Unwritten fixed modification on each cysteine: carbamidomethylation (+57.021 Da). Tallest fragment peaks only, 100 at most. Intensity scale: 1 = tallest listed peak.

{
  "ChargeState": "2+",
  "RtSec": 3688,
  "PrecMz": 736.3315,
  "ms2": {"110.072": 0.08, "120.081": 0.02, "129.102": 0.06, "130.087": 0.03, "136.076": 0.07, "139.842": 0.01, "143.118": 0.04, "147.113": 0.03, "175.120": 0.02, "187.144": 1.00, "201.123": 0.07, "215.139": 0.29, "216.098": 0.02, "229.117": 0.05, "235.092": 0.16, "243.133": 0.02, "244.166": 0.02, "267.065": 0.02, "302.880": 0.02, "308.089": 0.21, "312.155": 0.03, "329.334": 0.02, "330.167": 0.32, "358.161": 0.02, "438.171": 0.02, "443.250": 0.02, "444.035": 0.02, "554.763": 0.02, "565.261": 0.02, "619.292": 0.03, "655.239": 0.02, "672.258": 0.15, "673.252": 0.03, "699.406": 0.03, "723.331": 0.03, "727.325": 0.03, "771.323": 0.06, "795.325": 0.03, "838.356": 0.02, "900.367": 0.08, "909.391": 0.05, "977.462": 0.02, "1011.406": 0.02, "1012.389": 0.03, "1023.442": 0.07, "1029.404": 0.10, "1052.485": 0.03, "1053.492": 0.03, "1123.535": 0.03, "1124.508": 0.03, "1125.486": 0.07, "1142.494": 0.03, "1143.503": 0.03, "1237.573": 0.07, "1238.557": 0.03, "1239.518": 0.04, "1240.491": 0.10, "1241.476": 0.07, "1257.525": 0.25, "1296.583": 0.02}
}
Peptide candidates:
1. TLDLEEVHDANTD (firm)
Mods: none
Elemental formula: C60H94N16O27
Theoretical neutral mass: 1470.6474 Da
Neutral mass: 1470.648 Da
Termini: one end was not made by the enzyme
Order not fixed by the main ion series: T1-L2, H8-D9, T12-D13
Assigned peaks: 110.072 (immonium H), 187.144 (a2), 201.123 (internal-LD-CO), 215.139 (b2), 216.098 (internal-NT), 229.117 (internal-LD), 235.092 (y2), 243.133 (internal-LE), 312.155 (b3-H2O), 330.167 (b3), 358.161 (internal-DLE), 438.171 (internal-HDAN), 443.250 (b4), 619.292 (b11(2+)), 655.239 (y6-NH3), 672.258 (y6), 727.325 (prec-H2O(2+)), 771.323 (y7), 900.367 (y8), 1011.406 (y9-H2O), 1012.389 (y9-NH3), 1029.404 (y9), 1052.485 (b9), 1053.492 (b9 M+1), 1123.535 (b10), 1125.486 (y10-NH3), 1142.494 (y10), 1143.503 (y10 M+1), 1237.573 (b11), 1239.518 (y11-H2O), 1240.491 (y11-NH3), 1257.525 (y11)

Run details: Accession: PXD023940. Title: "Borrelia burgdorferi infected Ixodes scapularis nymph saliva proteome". The study identifies saliva proteins secreted by Ixodes scapularis nymph ticks, uninfected or infected with Borrelia burgdorferi, to find candidates linked to Lyme disease transmission. Saliva was collected non-invasively from unfed nymphs, from nymphs fed on rabbits every 12 h through 72 h, and from replete-fed nymphs. Each time point was analysed by LC-MS/MS in triplicate. The sample: organism: Ixodes scapularis; material: saliva. Digested with trypsin. Instrument = Q Exactive.